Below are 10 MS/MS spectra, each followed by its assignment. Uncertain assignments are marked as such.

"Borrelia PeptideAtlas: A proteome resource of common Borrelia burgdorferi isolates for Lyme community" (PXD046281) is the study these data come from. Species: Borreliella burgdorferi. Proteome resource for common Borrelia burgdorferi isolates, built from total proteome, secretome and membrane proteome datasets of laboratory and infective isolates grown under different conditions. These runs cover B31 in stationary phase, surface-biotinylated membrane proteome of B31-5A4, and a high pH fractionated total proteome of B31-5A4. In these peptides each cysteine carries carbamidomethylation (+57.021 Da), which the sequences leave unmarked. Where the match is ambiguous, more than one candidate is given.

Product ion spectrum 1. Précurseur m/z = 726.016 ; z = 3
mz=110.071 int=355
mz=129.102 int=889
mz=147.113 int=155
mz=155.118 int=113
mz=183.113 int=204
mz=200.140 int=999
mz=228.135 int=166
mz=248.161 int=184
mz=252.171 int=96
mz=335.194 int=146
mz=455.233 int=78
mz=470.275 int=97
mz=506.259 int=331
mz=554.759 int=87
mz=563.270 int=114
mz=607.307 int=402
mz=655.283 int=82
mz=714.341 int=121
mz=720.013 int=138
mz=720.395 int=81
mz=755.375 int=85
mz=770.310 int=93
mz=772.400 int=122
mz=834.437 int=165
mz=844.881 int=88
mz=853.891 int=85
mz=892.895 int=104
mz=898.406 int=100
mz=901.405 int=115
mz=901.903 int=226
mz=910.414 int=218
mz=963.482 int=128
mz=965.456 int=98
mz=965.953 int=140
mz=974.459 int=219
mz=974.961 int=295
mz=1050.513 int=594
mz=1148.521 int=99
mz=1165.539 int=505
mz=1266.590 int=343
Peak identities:
200.140 a2
129.102 y1-H2O
1050.513 y10
1165.539 y11
607.307 y6
110.071 H immonium
1266.590 y12
506.259 y5
974.961 y18(2+) iso1
901.903 y17-NH3(2+)
974.459 y18(2+)
910.414 y17(2+)
248.161 y2
228.135 b2
834.437 y8
147.113 y1
335.194 y3
965.953 y18-NH3(2+)
720.013 parent-NH3(3+)
963.482 y9
772.400 b7
901.405 y17-H2O(2+)
563.270 b10(2+)
1148.521 y11-NH3
965.456 y18-H2O(2+)
470.275 b4
844.881 y16-NH3(2+)
554.759 b10-NH3(2+)
755.375 b7-NH3
720.395 y7
455.233 b8(2+)
Call: NLKNTSNHTN[+0.9840]SENLTGNSTK as its M+1 isotope
Confidence: 99%
Formula: C86H143N29O37
Monoisotopic mass: 2174.0200 Da
Cleavages seen: 15 of 19
Residues the ladder does not order: N1-L2, T5-N7, G16-N17

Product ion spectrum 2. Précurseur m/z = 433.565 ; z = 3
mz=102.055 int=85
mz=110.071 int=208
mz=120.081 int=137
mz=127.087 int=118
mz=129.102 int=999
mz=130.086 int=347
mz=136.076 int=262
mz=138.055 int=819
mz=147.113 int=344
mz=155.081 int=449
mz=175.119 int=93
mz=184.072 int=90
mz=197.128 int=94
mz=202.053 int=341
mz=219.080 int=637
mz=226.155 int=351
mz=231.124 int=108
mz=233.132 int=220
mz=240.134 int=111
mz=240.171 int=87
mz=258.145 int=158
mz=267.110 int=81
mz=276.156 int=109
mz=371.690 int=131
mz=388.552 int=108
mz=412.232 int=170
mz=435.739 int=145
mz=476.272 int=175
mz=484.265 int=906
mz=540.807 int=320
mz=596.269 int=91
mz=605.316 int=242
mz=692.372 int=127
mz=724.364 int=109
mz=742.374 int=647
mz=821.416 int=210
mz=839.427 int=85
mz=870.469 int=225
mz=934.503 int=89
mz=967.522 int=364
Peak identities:
129.102 y1-H2O
484.265 y8(2+)
742.374 y6
219.080 b2
155.081 b2-CH4SO
967.522 y8
226.155 internal PK
130.086 y1-NH3
147.113 y1
540.807 y9(2+)
605.316 y5
870.469 y7
110.071 H immonium
476.272 y4
412.232 parent-CH4SO(3+)
258.145 y2-H2O
435.739 y7(2+)
371.690 y6(2+)
692.372 internal PKHESL
724.364 y6-H2O
276.156 y2
102.055 E immonium
267.110 internal HE
Call: AM[+15.9949]IPKHESLEK
Confidence: 99%
Formula: C56H95N15O18S
Monoisotopic mass: 1297.6700 Da
Cleavages seen: 8 of 10
Residues the ladder does not order: A1-M2, S8-L9

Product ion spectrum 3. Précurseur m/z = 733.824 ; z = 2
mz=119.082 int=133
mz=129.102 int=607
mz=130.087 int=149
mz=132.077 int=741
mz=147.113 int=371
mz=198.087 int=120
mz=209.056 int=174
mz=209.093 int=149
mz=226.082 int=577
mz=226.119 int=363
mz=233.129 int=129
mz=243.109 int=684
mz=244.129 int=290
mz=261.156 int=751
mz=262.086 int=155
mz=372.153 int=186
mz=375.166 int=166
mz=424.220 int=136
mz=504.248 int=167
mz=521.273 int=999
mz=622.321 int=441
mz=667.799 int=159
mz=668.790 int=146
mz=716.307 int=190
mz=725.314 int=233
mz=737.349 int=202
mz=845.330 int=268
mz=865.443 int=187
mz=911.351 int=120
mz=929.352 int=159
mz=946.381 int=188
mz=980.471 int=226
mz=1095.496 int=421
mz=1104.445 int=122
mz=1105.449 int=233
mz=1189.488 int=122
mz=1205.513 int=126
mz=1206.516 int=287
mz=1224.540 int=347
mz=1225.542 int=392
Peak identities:
521.273 y4
261.156 y2
243.109 b2
129.102 y1-H2O
226.082 b2-NH3
622.321 y5
1095.496 y9
1225.542 y10 iso1
147.113 y1
1224.540 y10
244.129 y2-NH3
845.330 b7
725.314 parent-NH3(2+)
980.471 y8
737.349 y6
946.381 b8
865.443 y7
372.153 b3
504.248 y4-NH3
375.166 internal PYN
667.799 y11-H2O(2+)
929.352 b8-NH3
130.087 y1-NH3
424.220 y3
Call: NQEN[+0.9840]DKDTPYNK
Confidence: 99%
Formula: C60H91N17O26
Monoisotopic mass: 1465.6321 Da
Cleavages seen: 10 of 11
Residues the ladder does not order: N1-Q2

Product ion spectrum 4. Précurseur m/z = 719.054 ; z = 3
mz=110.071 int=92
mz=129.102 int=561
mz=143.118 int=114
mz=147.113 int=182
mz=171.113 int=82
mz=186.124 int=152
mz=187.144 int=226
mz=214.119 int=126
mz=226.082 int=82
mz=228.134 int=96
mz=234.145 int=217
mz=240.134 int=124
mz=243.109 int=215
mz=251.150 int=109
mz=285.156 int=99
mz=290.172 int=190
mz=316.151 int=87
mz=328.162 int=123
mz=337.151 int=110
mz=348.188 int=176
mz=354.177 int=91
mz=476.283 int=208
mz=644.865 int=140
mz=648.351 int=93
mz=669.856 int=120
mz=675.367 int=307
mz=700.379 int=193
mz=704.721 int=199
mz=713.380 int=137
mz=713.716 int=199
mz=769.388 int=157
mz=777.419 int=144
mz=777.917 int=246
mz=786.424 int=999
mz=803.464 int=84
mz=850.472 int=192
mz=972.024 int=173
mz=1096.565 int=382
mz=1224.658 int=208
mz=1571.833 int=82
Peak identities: nothing assigned
Call: no reliable match

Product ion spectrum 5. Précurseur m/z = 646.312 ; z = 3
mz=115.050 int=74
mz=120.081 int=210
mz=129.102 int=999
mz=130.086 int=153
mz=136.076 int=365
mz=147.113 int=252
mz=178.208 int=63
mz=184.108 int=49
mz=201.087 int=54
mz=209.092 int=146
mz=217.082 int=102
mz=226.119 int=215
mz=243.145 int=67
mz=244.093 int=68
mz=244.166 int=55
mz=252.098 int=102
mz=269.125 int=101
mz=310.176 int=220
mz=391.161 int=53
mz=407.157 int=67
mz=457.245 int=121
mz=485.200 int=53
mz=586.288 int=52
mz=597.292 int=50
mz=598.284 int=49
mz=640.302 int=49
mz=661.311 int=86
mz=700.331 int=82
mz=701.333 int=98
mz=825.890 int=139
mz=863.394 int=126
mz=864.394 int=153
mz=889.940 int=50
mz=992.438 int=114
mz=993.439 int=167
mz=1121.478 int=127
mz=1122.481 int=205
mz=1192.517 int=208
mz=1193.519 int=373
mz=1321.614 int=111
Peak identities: nothing assigned
Call: unassigned

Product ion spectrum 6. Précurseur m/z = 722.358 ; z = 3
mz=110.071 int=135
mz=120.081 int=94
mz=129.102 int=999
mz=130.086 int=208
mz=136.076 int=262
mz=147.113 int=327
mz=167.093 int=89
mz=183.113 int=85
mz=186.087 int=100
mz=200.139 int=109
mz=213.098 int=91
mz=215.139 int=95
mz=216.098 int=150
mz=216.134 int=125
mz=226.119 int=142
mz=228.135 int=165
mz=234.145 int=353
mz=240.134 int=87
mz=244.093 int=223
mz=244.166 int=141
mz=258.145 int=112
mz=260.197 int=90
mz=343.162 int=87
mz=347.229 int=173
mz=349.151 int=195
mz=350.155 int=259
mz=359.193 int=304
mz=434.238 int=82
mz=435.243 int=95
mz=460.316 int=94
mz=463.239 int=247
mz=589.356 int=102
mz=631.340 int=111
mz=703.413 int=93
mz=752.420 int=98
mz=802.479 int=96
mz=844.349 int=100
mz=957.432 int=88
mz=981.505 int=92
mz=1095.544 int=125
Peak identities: nothing assigned
Call: unidentified

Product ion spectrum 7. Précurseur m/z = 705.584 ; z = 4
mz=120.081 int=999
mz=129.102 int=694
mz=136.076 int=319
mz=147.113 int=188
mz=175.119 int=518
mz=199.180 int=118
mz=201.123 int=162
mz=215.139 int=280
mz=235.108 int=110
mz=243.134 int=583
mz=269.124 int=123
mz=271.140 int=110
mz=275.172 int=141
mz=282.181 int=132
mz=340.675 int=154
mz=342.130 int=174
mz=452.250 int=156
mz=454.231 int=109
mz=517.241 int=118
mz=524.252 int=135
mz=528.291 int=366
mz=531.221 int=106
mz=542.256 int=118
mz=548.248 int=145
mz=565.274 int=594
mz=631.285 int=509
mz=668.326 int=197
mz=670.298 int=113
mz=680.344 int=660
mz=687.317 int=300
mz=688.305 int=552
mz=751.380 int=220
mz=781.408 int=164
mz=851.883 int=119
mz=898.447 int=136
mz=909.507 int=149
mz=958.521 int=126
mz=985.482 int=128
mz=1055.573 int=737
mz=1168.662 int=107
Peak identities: nothing assigned
Call: no reliable match

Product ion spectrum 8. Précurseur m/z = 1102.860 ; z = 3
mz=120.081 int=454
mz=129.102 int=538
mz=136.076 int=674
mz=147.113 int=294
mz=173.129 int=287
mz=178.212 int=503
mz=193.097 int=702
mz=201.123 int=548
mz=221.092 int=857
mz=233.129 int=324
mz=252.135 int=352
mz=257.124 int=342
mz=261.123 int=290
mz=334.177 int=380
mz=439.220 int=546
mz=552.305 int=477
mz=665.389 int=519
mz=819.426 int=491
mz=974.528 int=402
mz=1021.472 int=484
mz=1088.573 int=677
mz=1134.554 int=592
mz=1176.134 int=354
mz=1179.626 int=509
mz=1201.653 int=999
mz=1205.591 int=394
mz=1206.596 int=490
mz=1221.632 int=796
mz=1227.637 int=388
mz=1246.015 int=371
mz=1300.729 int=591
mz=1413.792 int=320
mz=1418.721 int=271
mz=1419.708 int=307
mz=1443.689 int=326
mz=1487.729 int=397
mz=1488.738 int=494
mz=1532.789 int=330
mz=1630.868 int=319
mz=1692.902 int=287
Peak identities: nothing assigned
Call: no reliable match

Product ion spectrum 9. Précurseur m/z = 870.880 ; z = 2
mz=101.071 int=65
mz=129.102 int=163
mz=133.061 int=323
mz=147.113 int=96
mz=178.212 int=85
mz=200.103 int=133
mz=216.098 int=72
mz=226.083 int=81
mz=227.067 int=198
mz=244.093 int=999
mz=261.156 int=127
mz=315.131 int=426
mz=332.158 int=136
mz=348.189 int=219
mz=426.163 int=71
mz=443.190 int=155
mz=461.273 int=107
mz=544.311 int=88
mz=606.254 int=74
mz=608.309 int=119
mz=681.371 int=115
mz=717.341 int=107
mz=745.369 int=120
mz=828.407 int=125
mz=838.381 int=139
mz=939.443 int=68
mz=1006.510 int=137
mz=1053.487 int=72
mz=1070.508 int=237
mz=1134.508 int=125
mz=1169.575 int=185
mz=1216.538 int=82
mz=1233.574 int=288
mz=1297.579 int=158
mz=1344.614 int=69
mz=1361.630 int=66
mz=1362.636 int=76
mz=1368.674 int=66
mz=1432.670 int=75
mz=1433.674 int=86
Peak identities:
244.093 b2
315.131 b3
1233.574 y10-CH4SO
1070.508 y9-CH4SO
348.189 y3
227.067 b2-NH3
129.102 y1-H2O
1297.579 y10
443.190 b4
838.381 parent-CH4SO(2+)
200.103 internal QA
261.156 y2
828.407 y7-CH4SO
1134.508 y9
745.369 y6
608.309 y5
681.371 y6-CH4SO
461.273 y4
147.113 y1
544.311 y5-CH4SO
1433.674 y12-CH4SO iso1
226.083 b2-H2O
1362.636 y11-CH4SO iso1
1432.670 y12-CH4SO
606.254 b5
216.098 a2
426.163 b4-NH3
1361.630 y11-CH4SO
101.071 Q immonium
Call: DQAQYNQM[+15.9949]HM[+15.9949]LSNK as its M+1 isotope
Confidence: 99%
Formula: C70H110N22O26S2
Monoisotopic mass: 1738.7403 Da
Cleavages seen: 10 of 13
Residues the ladder does not order: D1-Q2, N6-M8

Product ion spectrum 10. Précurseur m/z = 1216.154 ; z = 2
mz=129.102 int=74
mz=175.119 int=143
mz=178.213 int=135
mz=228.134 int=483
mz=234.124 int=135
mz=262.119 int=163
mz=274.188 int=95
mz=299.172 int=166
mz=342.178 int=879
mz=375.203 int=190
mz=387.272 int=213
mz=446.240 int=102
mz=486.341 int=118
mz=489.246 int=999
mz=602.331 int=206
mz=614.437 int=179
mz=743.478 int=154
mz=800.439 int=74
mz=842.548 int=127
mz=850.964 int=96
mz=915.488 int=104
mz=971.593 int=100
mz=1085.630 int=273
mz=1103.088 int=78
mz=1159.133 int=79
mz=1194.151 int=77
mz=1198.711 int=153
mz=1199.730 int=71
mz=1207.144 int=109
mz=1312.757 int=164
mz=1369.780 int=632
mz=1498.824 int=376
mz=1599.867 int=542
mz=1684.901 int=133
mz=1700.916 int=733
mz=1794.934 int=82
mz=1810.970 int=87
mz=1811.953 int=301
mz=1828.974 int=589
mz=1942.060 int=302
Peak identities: nothing assigned
Call: no confident match